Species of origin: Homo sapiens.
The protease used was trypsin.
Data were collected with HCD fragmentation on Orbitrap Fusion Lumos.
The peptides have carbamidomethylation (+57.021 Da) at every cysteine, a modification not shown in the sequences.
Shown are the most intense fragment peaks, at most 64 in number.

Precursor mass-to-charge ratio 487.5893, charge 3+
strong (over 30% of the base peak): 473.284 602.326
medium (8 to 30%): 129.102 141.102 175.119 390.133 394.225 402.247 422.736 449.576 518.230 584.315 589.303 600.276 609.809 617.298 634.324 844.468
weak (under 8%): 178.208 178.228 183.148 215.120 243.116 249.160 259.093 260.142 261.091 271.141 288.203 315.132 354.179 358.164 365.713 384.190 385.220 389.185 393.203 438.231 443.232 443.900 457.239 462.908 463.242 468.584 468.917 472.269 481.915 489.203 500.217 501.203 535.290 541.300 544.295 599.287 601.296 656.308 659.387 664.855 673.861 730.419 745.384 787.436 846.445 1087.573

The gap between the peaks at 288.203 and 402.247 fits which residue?
The spacing comes out at 114.044. That corresponds to asparagine (N), residue mass 114.043.

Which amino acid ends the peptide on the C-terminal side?
R, arginine.

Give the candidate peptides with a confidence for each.
KMEEVK[GG]EANIR (99%)

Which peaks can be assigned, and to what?
175.12 = y(1), 243.12 = b(2)-NH3, 259.09 = internal EE, 260.14 = b(2), 261.09 = internal ME, 288.20 = y(2), 315.13 = internal EAN, 358.16 = internal EEV, 385.22 = y(3)-NH3, 389.19 = b(3), 390.13 = internal MEE, 402.25 = y(3), 422.74 = y(6)^2, 472.27 = y(7)^2, 473.28 = y(4), 481.92 = prec-NH3^3, 489.20 = internal MEEV, 500.22 = b(4)-H2O, 501.20 = b(4)-NH3, 518.23 = b(4), 584.32 = y(5)-H2O, 589.30 = a(5), 599.29 = b(5)-H2O, 600.28 = b(5)-NH3, 602.33 = y(5), 617.30 = b(5), 844.47 = y(6)